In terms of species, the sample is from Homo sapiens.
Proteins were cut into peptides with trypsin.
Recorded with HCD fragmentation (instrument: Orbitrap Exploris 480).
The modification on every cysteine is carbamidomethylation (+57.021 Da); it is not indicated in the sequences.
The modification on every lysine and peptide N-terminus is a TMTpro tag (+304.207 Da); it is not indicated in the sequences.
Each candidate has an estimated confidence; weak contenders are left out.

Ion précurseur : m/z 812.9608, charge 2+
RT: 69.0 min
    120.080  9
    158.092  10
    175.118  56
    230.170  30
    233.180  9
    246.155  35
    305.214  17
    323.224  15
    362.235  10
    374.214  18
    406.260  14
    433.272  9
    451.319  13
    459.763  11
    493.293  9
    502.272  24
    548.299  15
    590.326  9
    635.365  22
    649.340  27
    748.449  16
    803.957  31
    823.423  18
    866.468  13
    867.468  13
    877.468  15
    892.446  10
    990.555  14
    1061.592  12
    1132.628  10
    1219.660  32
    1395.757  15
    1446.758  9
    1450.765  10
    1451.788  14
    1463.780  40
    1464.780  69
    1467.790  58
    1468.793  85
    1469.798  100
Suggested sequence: TSAALSTVGSAISR
ID confidence: 0.99
Competing matches: none found
Mods: only the fixed ones | Chemical formula: C62[13C]7H122N18[15N]2O24 | Matched intensity: 28% | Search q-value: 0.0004 | From protein: Tumor protein D54 (TPD52L2, O43399) | Position in protein: 140-153 | Protein's organism: Homo sapiens | Precursor neutral mass: 1623.907 Da
Assignments: 158.092 (y1-NH3) | 175.118 (y1) | 305.214 (whole tag) | 406.260 (b1) | 493.293 (b2) | 590.326 (y6) | 635.365 (b4) | 748.449 (b5) | 803.957 (precursor-H2O 2+) | 877.468 (y9) | 990.555 (y10) | 1061.592 (y11) | 1132.628 (y12) | 1219.660 (y13)